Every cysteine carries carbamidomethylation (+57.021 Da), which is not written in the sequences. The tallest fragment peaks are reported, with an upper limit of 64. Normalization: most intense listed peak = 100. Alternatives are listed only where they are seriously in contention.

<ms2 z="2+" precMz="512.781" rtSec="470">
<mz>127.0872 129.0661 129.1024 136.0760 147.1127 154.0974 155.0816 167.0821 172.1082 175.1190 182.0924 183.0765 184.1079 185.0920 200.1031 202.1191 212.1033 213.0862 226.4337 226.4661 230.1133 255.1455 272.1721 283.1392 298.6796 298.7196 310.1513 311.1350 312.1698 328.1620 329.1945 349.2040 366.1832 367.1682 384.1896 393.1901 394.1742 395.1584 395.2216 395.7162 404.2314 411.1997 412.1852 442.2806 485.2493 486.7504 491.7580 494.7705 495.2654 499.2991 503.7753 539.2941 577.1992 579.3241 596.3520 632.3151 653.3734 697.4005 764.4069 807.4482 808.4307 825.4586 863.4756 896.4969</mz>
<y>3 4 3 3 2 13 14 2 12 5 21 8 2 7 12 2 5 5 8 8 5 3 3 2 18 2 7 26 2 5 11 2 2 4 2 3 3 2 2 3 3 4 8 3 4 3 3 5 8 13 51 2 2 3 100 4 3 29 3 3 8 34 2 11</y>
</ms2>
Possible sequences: {"QAQTPGLGPR": "very strong, 99%"}
Mods: none
Formula: C43H73N15O14
Matched intensity: 79%
Backbone bonds with an ion: 9 of 9
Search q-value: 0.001
From protein: Laminin subunit alpha-5 (LAMA5, O15230)
Species: Homo sapiens
Order taken from the database: none
Fragment annotation: y1 (175.1190), y2 (272.1721), y3 (329.1945), y4 (442.2806), y5 (499.2991), y6 (596.3520), y6^2 (298.6796), y7 (697.4005), y7^2 (349.2040), y8 (825.4586), y9 (896.4969), b2 (200.1031), b3 (328.1620), y2-NH3 (255.1455), y3-NH3 (312.1698), y6-NH3 (579.3241), y8-H2O (807.4482), y8-NH3 (808.4307), y8-H2O^2 (404.2314), b2-H2O (182.0924), b2-NH3 (183.0765), b3-H2O (310.1513), b3-NH3 (311.1350), b4-H2O (411.1997), b4-NH3 (412.1852), a2 (172.1082), p-H2O^2 (503.7753), int PG-CO (127.0872), int PG (155.0816), int QT-CO (202.1191), int QT-H2O (212.1033), int QT (230.1133), int QTPG (384.1896)

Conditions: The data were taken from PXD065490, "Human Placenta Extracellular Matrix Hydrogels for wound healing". This sample is of Homo sapiens origin. Recorded for this sample: material: decellularized placental extracellular matrix. Digested with trypsin. Measured on Orbitrap Exploris 480.